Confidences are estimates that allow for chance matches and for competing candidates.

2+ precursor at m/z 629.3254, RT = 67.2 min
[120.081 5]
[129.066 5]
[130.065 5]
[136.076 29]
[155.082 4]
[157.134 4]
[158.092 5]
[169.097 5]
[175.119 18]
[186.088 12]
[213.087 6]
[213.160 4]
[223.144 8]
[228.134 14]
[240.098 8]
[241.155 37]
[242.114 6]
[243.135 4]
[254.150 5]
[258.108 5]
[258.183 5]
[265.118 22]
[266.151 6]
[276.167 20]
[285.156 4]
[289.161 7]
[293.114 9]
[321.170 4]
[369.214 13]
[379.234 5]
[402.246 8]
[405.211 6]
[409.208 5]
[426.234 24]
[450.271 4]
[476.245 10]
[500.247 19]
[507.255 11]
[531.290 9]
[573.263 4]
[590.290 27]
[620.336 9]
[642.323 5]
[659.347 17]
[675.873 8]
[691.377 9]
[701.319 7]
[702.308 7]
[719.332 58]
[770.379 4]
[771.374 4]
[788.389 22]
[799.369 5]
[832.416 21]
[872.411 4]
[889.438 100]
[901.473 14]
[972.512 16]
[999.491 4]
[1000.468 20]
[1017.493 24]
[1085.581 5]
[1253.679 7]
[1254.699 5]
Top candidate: (+27.99)-IVQGIENAETR (fair)
Observed mass: 1256.636 Da
Peak assignments: 175.119: y1+, 276.167: y2+, 405.211: y3+, 476.245: y4+, 590.290: y5+, 719.332: y6+, 832.416: y7+, 889.438: y8+, 1017.493: y9+, 241.155: b2+, 369.214: b3+, 426.234: b4+, 158.092: y1-NH3+, 573.263: y5-NH3+, 701.319: y6-H2O+, 702.308: y6-NH3+, 872.411: y8-NH3+, 999.491: y9-H2O+, 1000.468: y9-NH3+, 500.247: y9-H2O++, 223.144: b2-H2O+, 409.208: b4-NH3+, 213.160: a2+, 186.088: int. QG, 228.134: int. VQ, 243.135: int. IE, 285.156: int. VQG

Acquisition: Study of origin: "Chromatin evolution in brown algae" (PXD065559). Sample conditions: organism: Undaria pinnatifida; medium: Provasoli enriched seawater; extract: acid-extracted histones, in-gel trypsin digest; method: Orbitrap Astral, data-dependent acquisition. The proteins were cleaved with trypsin. The technique used to fragment the peptides was HCD.